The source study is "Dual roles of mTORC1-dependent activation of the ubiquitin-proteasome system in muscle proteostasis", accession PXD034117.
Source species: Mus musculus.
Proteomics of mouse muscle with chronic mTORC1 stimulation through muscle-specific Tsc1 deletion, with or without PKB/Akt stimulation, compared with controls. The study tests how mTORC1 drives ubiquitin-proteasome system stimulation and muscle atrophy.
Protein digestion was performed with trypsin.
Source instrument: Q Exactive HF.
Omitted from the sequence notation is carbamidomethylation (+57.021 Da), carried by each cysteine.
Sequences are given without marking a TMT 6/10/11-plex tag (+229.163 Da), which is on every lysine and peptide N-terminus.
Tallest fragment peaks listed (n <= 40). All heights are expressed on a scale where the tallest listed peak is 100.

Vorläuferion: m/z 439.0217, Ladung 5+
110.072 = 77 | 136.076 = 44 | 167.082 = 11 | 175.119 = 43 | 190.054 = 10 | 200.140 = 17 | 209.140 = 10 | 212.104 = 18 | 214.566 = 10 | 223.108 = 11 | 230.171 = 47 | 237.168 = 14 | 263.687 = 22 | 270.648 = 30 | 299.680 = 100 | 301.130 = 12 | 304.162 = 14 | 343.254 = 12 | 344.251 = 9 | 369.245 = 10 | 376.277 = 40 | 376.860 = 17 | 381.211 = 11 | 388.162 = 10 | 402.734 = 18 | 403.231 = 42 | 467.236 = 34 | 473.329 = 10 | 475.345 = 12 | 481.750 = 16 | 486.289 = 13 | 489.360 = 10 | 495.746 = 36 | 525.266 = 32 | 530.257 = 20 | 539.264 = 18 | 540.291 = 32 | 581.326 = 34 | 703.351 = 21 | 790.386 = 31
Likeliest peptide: RPDYDGGSPNLSYHVER [99%]
Mods: only the fixed ones; Formula: C92[13C]4H144N27[15N]O31; Monoisotopic mass: 2190.0657 Da; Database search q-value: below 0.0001; Protein's organism: Mus musculus; Precursor neutral mass: 2190.072 Da; Residues the ladder does not order: R1-D3, D5-G6, P9-L11
Annotation: 299.680 -> b3^2; 110.072 -> H immonium; 230.171 -> intact tag; 136.076 -> Y immonium; 175.119 -> y1; 403.231 -> y3; 495.746 -> b7^2; 467.236 -> b6^2; 581.326 -> b3-NH3; 540.291 -> y4; 790.386 -> y6; 270.648 -> y4^2; 703.351 -> y5; 530.257 -> b8-H2O^2; 212.104 -> internal PN; 539.264 -> b8^2; 304.162 -> y2; 301.130 -> internal YH; 381.211 -> b4^2; 388.162 -> internal SYH